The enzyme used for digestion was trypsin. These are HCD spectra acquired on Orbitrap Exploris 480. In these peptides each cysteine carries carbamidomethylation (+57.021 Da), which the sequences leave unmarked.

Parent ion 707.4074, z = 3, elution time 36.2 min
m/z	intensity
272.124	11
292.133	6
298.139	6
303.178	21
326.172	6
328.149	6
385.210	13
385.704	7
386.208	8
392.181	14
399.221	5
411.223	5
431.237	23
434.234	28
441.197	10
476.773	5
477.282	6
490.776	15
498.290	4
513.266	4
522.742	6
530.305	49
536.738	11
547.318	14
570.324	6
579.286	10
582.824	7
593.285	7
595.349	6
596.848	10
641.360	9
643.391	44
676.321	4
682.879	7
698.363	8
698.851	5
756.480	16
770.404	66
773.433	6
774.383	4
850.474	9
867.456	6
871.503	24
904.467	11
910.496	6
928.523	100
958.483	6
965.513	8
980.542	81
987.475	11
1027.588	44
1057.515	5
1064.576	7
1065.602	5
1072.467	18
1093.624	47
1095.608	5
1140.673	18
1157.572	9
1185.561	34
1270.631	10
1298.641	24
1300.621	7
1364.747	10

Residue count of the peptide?
21 residues.

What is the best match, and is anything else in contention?
KGAELAAEPILVGDLLVQGAR (secure, 99%)

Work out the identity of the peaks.
AAE internal at 272.12, AEP internal at 298.14, y3 at 303.18, AELA internal at 385.21, b8++ at 385.70, b4 at 386.21, GDLL internal at 399.22, AEPI internal at 411.22, y4 at 431.24, b9++ at 434.23, b10++ at 490.78, y5 at 530.31, b11++ at 547.32, b6 at 570.32, PILVGD internal at 595.35, b12++ at 596.85, b7 at 641.36, y6 at 643.39, b14++ at 682.88, y7 at 756.48, b8 at 770.40, b9 at 867.46, y8 at 871.50, y9 at 928.52, b10 at 980.54, y10 at 1027.59, b11 at 1093.62, y11 at 1140.67, b14 at 1364.75